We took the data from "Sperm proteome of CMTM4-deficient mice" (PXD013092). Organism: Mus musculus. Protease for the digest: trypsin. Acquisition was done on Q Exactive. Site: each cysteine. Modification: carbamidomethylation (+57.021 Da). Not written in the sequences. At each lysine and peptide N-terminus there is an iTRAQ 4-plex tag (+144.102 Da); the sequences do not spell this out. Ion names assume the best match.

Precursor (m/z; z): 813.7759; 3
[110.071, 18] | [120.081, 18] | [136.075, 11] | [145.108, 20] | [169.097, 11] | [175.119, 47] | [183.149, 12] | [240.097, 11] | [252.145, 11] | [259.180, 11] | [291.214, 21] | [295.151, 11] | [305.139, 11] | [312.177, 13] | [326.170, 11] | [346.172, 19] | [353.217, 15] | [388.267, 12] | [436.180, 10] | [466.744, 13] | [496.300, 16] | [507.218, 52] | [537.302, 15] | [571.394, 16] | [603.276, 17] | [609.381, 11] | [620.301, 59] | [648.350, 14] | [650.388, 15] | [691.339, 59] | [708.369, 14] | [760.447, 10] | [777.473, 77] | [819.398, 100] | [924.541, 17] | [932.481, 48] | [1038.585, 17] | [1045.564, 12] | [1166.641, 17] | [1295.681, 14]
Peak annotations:
* 175.119 = y_1 +R
* 312.177 = y_2 +H
* 496.300 = y_4 +AI
* 609.381 = y_5 +I
* 777.473 = y_7 +PA
* 924.541 = y_8 +F
* 1038.585 = y_9 +N
* 1166.641 = y_10 +Q
* 1295.681 = y_11 +E
* 648.350 = y_11++
* 305.139 = b_1 +C
* 436.180 = b_2 +M
* 507.218 = b_3 +A
* 620.301 = b_4 +L
* 691.339 = b_5 +A
* 819.398 = b_6 +Q
* 932.481 = b_7 +L
* 1045.564 = b_8 +L
* 295.151 = y_2-NH3
* 760.447 = y_7-NH3
* 169.097 = int. PA
* 353.217 = int. PAIA
* 110.071 = imm H
* 120.081 = imm F
* 145.108 = cleaved tag
Match: CMALAQLLVEQNFPAIAIHR - 0.99
Monoisotopic mass: 2438.3048 Da | Precursor error: +0.4 ppm | Matched intensity: 77% | Cleavages seen: 17 of 19 | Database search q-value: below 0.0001 | Protein match: ATP-dependent RNA helicase DDX39A (Ddx39a, Q8VDW0) | Position in protein: 299-318 | Protein's organism: Mus musculus